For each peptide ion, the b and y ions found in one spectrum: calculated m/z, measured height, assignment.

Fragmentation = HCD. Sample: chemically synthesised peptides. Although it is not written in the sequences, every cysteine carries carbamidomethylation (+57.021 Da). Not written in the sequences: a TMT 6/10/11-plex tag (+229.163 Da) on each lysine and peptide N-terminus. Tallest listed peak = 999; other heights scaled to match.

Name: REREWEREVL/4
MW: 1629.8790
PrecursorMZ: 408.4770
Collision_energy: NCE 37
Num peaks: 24
132.10 682 y1
193.64 111 b1(2+)
224.48 159 b3(3+)
231.17 79 y2
258.16 999 b2(2+)
267.49 270 b4(3+)
323.18 476 y5(2+)
329.52 48 b5(3+)
336.21 206 b3(2+)
372.53 396 b6(3+)
372.86 222 y8(3+)
386.27 63 b1
400.73 254 b4(2+)
424.57 380 b7(3+)
467.58 380 b8(3+)
493.77 48 b5(2+)
515.31 95 b2
516.31 174 y4
558.29 602 b6(2+)
558.79 491 y8(2+)
623.31 95 y9(2+)
645.36 127 y5
831.44 143 y6
960.48 48 y7

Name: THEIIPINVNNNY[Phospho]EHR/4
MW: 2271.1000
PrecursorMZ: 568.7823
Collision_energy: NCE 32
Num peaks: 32
175.12 130 y1
234.64 100 b2(2+)
299.16 959 b3(2+)
312.18 140 y2
331.22 40 b1
342.63 20 y4(2+)
355.71 999 b4(2+)
399.65 30 y5(2+)
412.25 380 b5(2+)
441.22 90 y3
456.67 40 y6(2+)
460.77 220 b6(2+)
468.28 240 b2
483.88 150 y11(3+)
513.69 90 y7(2+)
517.32 80 b7(2+)
563.23 50 y8(2+)
574.34 180 b8(2+)
597.32 609 b3
620.25 240 y9(2+)
623.87 30 b9(2+)
676.79 110 y10(2+)
684.25 130 y4
710.40 519 b4
725.32 779 y11(2+)
781.86 80 y12(2+)
798.29 140 y5
823.49 390 b5
912.34 130 y6
1026.38 190 y7
1125.45 60 y8
1239.49 80 y9

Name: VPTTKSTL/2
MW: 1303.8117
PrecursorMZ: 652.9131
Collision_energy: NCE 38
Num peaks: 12
329.24 999 b1
426.29 10 b2
488.80 70 y7(2+)
493.33 40 b5(2+)
527.34 20 b3
536.84 40 b6(2+)
587.37 50 b7(2+)
628.39 20 b4
677.44 40 y4
778.49 50 y5
879.53 40 y6
976.59 659 y7

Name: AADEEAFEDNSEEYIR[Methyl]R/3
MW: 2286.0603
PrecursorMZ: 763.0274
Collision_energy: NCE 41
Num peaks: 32
173.12 10 y2(2+)
175.12 779 y1
229.66 20 y3(2+)
301.21 290 b1
311.20 200 y4(2+)
345.24 30 y2
372.24 180 b2
375.72 170 y5(2+)
440.24 30 y6(2+)
458.32 20 y3
483.75 100 y7(2+)
487.27 819 b3
540.78 480 y8(2+)
598.29 100 y9(2+)
616.31 639 b4
621.38 50 y4
662.81 20 y10(2+)
736.34 40 y11(2+)
745.36 999 b5
750.43 40 y5
771.86 70 y12(2+)
816.39 709 b6
836.38 40 y13(2+)
900.91 80 y14(2+)
963.46 150 b7
966.50 20 y7
993.94 20 y16(2+)
1056.98 30 b16(2+)
1080.54 30 y8
1092.50 50 b8
1195.57 20 y9
1207.53 90 b9

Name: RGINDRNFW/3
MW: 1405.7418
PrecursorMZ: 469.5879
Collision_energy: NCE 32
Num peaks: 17
193.64 133 b1(2+)
205.10 599 y1
222.15 89 b2(2+)
278.69 44 b3(2+)
335.71 155 b4(2+)
352.17 133 y2
393.23 999 b5(2+)
443.29 67 b2
471.28 200 b6(2+)
528.30 133 b7(2+)
601.83 200 b8(2+)
622.31 599 y4
737.34 178 y5
785.45 111 b5
851.38 311 y6
964.46 67 y7
1021.48 133 y8

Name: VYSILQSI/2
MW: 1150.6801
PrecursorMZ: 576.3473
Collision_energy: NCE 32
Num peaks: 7
132.10 140 y1
219.13 320 y2
347.19 80 y3
579.33 290 b3
692.42 999 b4
805.50 679 b5
933.56 220 b6

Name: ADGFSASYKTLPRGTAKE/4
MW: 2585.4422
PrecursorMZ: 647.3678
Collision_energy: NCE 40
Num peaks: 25
301.21 300 b1
416.23 999 b2
473.26 320 b3
494.29 260 y7(2+)
505.32 220 y2
574.68 200 y11(3+)
576.36 240 y3
601.36 180 y9(2+)
603.69 150 y12(3+)
618.35 250 b13(3+)
620.32 679 b4
627.37 130 y13(3+)
656.38 190 y14(3+)
677.40 220 y4
693.38 370 b9(2+)
707.36 300 b5
724.41 599 y16(3+)
734.42 619 y5
743.90 519 b10(2+)
762.75 280 y17(3+)
778.39 310 b6
800.44 390 b11(2+)
861.52 180 y11(2+)
865.43 130 b7
984.07 130 y14(2+)

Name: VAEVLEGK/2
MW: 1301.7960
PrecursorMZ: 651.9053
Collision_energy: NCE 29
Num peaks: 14
329.24 749 b1
376.28 60 y1
400.28 340 b2
433.30 879 y2
529.32 689 b3
562.34 480 y3
628.39 639 b4
675.42 739 y4
741.47 450 b5
774.49 549 y5
870.51 579 b6
903.53 380 y6
927.53 60 b7
974.57 999 y7

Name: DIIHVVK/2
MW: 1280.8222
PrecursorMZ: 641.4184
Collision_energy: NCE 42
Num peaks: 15
345.20 999 b1
354.72 40 b4(2+)
356.24 40 y4(2+)
376.28 490 y1
404.25 10 b5(2+)
458.28 689 b2
475.34 569 y2
571.37 569 b3
574.41 330 y3
708.42 430 b4
711.47 290 y4
807.49 160 b5
824.56 70 y5
906.56 40 b6
937.64 30 y6

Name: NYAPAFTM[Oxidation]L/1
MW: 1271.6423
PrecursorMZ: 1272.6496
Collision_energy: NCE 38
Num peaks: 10
279.14 40 y2
344.21 829 b1
380.18 30 y3
507.28 999 b2
578.31 859 b3
675.37 90 b4
695.34 20 y6
746.40 190 b5
893.47 80 b6
994.52 30 b7

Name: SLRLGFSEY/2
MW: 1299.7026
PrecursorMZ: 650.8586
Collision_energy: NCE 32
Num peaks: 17
182.08 240 y1
311.12 50 y2
317.20 80 b1
350.24 30 b4(2+)
378.75 70 b5(2+)
398.16 60 y3
430.29 60 b2
452.28 70 b6(2+)
495.80 200 b7(2+)
560.32 999 b8(2+)
586.39 60 b3
756.49 30 b5
871.43 70 y7
903.56 30 b6
984.51 140 y8
990.59 60 b7
1119.64 90 b8

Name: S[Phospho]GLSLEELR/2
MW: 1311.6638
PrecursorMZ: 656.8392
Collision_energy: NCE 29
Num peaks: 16
175.12 350 y1
288.20 999 y2
397.17 330 b1
417.25 240 y3
454.19 30 b2
546.29 70 y4
567.27 160 b3
654.31 40 b4
659.37 100 y5
746.40 180 y6
767.39 40 b5
859.49 40 y7
896.43 170 b6
916.51 310 y8
1025.48 320 b7
1138.56 80 b8